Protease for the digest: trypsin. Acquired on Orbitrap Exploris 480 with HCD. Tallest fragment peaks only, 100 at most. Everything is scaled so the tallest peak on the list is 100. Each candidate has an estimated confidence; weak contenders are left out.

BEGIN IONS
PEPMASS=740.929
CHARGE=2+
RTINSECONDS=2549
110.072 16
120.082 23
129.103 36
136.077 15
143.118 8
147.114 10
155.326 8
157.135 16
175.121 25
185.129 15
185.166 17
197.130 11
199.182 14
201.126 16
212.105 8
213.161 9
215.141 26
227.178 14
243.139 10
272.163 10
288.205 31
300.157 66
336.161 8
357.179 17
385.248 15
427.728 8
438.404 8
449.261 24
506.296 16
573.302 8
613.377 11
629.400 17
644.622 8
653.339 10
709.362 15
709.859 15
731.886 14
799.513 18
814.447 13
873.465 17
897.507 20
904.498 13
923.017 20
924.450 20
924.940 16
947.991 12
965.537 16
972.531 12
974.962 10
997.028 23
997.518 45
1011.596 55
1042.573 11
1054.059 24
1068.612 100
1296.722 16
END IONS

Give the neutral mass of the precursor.
A neutral mass of 1479.843 Da follows from (m/z − 1.00728) × 2.

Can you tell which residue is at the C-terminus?
Arginine (R)

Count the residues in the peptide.
The peptide has 14 residues.

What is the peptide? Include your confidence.
IADIGPDAVLLDLR, probability 0.99

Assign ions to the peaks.
157.135 is a2+; 175.121 is y1+; 185.129 is b2+; 185.166 is int. VL-CO; 199.182 is int. LL-CO; 213.161 is int. VL; 227.178 is int. LL; 272.163 is a3+; 288.205 is y2+; 300.157 is b3+; 357.179 is int. ADIG; 449.261 is y8-NH3++; 506.296 is y9++; 629.400 is y5+; 799.513 is y7+; 897.507 is y8-NH3+; 965.537 is b10+; 1011.596 is y9+; 1068.612 is y10+; 1296.722 is y12+

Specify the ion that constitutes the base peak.
The peak at m/z 1068.612 comes from y10+, that is, the last 10 residues (GPDAVLLDLR), charge 1+.